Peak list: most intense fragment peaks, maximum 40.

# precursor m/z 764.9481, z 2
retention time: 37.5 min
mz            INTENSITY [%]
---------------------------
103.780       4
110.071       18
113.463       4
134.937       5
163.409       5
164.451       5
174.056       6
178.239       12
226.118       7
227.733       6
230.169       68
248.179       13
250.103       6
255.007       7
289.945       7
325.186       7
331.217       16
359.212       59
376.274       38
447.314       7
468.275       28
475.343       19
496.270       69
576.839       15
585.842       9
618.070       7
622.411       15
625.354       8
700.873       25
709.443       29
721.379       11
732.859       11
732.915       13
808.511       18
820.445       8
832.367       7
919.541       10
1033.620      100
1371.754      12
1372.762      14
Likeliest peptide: (+229.16)-EHPQVSFVK(+229.16)
Confidence: 0.99
Mods: a TMT 6/10/11-plex tag on the N-terminus and a TMT 6/10/11-plex tag on K9
Chemical formula: C65[13C]8H115N15[15N]2O18
Theoretical neutral mass: 1527.8815 Da
Error: +0.1 ppm
Matched intensity: 75%
Backbone bonds with an ion: 7 of 8
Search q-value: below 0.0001
Order taken from the database: P3-Q4
Peak annotations: [(376.274, "y1"), (475.343, "y2"), (622.411, "y3"), (709.443, "y4"), (808.511, "y5"), (1033.620, "y7"), (585.842, "y8++"), (359.212, "b1"), (496.270, "b2"), (721.379, "b4"), (820.445, "b5"), (919.541, "y6-NH3"), (576.839, "y8-H2O++"), (331.217, "a1"), (468.275, "a2"), (226.118, "int(PQ)"), (325.186, "int(PQV)"), (110.071, "immonium H"), (230.169, "whole tag")]

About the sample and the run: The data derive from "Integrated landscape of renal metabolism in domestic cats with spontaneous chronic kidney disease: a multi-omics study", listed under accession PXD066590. The sample material stems from Felis catus. The peptides result from digestion with trypsin. Run on Orbitrap Fusion Lumos.